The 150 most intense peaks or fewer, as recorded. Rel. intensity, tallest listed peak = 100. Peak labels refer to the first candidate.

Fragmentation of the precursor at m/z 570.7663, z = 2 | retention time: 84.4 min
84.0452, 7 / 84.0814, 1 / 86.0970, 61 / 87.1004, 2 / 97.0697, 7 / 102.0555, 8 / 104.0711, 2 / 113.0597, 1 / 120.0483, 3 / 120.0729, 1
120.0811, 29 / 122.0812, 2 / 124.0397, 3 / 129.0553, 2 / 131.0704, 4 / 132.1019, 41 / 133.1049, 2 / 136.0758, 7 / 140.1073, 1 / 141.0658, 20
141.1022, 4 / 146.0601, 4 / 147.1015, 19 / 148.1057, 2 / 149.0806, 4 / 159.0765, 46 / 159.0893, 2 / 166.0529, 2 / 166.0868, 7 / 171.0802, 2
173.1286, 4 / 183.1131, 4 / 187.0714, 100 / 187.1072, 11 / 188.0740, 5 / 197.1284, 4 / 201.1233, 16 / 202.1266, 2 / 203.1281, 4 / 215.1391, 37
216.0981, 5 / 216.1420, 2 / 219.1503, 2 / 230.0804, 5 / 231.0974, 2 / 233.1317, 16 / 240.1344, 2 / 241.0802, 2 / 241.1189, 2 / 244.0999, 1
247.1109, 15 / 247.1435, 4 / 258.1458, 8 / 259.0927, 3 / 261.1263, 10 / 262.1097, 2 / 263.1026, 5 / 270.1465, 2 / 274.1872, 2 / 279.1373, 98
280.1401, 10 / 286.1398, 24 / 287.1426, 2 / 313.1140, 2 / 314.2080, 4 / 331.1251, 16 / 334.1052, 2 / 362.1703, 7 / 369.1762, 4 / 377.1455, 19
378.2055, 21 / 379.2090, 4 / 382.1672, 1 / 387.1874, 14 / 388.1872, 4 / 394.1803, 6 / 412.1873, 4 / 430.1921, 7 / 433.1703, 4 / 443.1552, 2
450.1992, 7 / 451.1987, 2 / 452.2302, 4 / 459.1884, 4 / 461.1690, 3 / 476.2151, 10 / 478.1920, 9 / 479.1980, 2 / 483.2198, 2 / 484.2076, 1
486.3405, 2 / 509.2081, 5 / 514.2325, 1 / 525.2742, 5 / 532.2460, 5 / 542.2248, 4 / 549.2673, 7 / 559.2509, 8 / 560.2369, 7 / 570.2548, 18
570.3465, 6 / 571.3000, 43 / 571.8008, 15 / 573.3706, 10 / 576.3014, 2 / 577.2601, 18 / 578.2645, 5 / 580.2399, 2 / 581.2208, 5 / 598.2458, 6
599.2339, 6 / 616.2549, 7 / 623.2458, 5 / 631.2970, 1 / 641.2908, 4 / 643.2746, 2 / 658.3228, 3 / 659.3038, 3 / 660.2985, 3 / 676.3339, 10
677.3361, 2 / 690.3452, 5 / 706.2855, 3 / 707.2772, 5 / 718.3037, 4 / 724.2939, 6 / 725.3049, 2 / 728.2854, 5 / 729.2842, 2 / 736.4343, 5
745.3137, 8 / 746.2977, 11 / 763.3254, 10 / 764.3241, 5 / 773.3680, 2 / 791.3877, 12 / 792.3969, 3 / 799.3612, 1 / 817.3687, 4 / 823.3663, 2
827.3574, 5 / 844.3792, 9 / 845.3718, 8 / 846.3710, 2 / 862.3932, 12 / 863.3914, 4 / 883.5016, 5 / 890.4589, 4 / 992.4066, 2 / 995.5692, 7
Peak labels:
132.1019	y1
279.1373	y2
378.2055	y3
525.2742	y4
187.0714	b2
286.1398	b3
387.1874	b4
616.2549	b6
763.3254	b7
862.3932	b8
215.1391	y2-CH4SO
261.1263	y2-H2O
314.2080	y3-CH4SO
576.3014	y5-CH4SO
690.3452	y6-CH4SO
791.3877	y7-CH4SO
890.4589	y8-CH4SO
369.1762	b4-H2O
483.2198	b5-H2O
484.2076	b5-NH3
598.2458	b6-H2O
599.2339	b6-NH3
745.3137	b7-H2O
746.2977	b7-NH3
844.3792	b8-H2O
845.3718	b8-NH3
992.4066	b9-NH3
159.0765	a2
258.1458	a3
173.1286	int VT-CO
183.1131	int VT-H2O
201.1233	int VT
216.0981	int TN
219.1503	int FV-CO
247.1109	int VM[Oxidation]
247.1435	int FV
263.1026	int DF
313.1140	int TND-H2O
331.1251	int TND
362.1703	int DFV
377.1455	int NDF
394.1803	int FVM[Oxidation]
430.1921	int VTND
476.2151	int NDFV
478.1920	int TNDF
509.2081	int DFVM[Oxidation]
84.0452	imm. E-H2O
86.0970	imm. L/I
102.0555	imm. E
120.0811	imm. F
87.1004	imm. L/I 13C
133.1049	y1 13C
188.0740	b2 13C
202.1266	int VT 13C
216.1420	y2-CH4SO 13C
280.1401	y2 13C
287.1426	b3 13C
379.2090	y3 13C
388.1872	b4 13C
479.1980	int TNDF 13C
764.3241	b7 13C
792.3969	y7-CH4SO 13C
846.3710	b8-NH3 13C
863.3914	b8 13C
Sequences that fit: {"GEVTNDFVM[Oxidation]L": 0.99}
PTMs: oxidation on M9
Chemical formula: C49H77N11O18S
Monoisotopic mass: 1139.5169 Da
Share of listed intensity explained: 65%
Cleavages seen: 7 of 9
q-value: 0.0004
Taxon: Homo sapiens

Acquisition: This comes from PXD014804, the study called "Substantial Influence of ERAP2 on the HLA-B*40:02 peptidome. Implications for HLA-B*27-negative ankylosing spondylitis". The sample comes from Homo sapiens. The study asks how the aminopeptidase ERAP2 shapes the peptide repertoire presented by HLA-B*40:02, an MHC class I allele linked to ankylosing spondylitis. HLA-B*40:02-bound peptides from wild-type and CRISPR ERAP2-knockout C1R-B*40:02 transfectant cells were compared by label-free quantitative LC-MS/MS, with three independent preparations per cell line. Experimental condition: strain: HMy2.C1R transfected with HLA-B*40:02; material: B lymphoblastoid cells; extract: HLA class I-bound peptides (W6/32 immunoaffinity, acid elution). The peptides were not produced by a protease digestion step. Setup: Q Exactive, HCD.